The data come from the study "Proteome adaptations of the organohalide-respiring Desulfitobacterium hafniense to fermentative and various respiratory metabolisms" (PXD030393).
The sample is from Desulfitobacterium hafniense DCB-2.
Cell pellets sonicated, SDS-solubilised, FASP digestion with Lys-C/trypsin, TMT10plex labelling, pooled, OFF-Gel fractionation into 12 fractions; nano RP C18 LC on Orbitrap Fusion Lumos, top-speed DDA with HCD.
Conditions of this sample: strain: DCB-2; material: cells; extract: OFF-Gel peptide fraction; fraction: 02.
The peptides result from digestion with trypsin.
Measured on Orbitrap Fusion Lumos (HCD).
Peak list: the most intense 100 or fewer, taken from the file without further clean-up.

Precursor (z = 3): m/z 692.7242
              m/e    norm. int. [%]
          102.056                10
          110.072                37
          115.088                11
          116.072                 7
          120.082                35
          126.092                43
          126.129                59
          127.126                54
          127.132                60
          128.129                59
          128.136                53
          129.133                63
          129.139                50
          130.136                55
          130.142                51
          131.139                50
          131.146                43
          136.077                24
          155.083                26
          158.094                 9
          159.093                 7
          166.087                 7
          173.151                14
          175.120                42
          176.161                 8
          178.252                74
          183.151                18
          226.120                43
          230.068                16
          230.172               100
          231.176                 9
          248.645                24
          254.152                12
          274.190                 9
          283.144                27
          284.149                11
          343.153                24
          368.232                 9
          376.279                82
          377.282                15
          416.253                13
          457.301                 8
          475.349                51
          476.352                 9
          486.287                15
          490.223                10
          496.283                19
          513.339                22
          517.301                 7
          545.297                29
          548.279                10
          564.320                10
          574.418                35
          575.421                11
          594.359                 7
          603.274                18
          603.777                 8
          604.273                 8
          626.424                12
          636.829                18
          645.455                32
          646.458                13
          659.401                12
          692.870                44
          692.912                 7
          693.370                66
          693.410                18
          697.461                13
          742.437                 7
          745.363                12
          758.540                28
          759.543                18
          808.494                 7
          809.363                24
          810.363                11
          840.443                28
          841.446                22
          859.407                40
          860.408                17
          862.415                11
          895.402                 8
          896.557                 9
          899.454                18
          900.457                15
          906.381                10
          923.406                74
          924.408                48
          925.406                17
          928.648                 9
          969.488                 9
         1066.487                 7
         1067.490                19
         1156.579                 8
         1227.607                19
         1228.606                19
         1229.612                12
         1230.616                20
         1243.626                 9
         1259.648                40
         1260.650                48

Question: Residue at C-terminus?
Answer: Lysine, i.e. K.

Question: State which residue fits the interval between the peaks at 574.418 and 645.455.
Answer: A gap of 71.037 fits alanine (A), residue mass 71.037.

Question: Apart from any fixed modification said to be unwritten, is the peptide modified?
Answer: Yes, modified as follows: a TMT 6/10/11-plex tag on the N-terminus, oxidation on M1 and a TMT 6/10/11-plex tag on K15.

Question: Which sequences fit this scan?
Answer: (+229.16)-M(+15.99)SDTENPQGILAVVK(+229.16) - very high, 99%

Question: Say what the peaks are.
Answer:
mz,ion
102.056,E immonium
126.129,tag reporter
127.126,tag reporter
127.132,tag reporter
128.129,tag reporter
128.136,tag reporter
129.133,tag reporter
129.139,tag reporter
130.136,tag reporter
130.142,tag reporter
131.139,tag reporter
131.146,tag reporter
230.172,tag ion
231.176,tag ion+i
283.144,int PQG
284.149,int PQG+i
376.279,y1
377.282,y1+i
475.349,y2
476.352,y2+i
574.418,y3
575.421,y3+i
645.455,y4
646.458,y4+i
745.363,b5-64
758.540,y5
759.543,y5+i
809.363,b5
810.363,b5+i
859.407,b6-64
860.408,b6-64+i
906.381,b6-17
923.406,b6
924.408,b6+i
925.406,b6+2i
928.648,y7

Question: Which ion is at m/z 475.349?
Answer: m/z 475.349 is due to y2, that is, the last 2 residues (VK), charge 1+.